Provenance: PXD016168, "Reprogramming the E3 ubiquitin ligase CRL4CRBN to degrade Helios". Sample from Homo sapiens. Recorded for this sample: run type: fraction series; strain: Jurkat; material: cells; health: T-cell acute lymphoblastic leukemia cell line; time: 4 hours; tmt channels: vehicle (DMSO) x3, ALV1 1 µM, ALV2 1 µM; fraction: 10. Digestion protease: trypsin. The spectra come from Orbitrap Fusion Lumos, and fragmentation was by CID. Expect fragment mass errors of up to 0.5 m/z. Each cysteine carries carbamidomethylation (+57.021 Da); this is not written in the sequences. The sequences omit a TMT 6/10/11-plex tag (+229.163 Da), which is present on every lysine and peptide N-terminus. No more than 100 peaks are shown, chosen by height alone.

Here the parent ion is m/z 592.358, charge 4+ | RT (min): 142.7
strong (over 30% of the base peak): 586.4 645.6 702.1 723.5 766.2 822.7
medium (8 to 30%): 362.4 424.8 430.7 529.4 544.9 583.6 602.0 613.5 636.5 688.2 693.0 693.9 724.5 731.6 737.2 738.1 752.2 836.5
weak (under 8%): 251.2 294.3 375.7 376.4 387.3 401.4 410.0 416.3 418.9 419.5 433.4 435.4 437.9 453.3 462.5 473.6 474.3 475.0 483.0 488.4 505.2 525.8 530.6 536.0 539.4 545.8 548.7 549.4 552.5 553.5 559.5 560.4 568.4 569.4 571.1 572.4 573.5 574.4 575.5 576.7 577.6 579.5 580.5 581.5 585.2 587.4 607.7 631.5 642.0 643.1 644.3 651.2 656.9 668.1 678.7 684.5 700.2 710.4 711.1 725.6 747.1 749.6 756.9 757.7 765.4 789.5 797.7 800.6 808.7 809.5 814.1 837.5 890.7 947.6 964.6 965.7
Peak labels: 362.4: y6^2+; 416.3: y3; 483.0: y8^2+; 529.4: y4; 530.6: y4 M+1; 539.4: y9^2+; 544.9: b5^2+; 559.5: a1; 568.4: y5-18; 569.4: y5-17; 586.4: y5; 602.0: b6^2+; 613.5: b12^3+; 645.6: b7^2+; 693.0: b8-18^2+; 702.1: b8^2+; 723.5: y6; 724.5: y6 M+1; 731.6: b15^3+; 766.2: b9^2+; 797.7: y14^2+; 822.7: b10^2+; 836.5: y7; 837.5: y7 M+1; 964.6: y8; 965.7: y8 M+1
Proposed sequence: KWTTLNSLQLHGLQLR (0.99)
Modified residues: only the fixed ones | Elemental formula: C102[13C]8H182N28[15N]2O27 | Theoretical neutral mass: 2365.4000 Da | Matched intensity: 62% | Bonds covered: 11 of 15 | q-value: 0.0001 | From protein: RNA cytosine C(5)-methyltransferase NSUN2 (NSUN2, Q08J23) | Species: Homo sapiens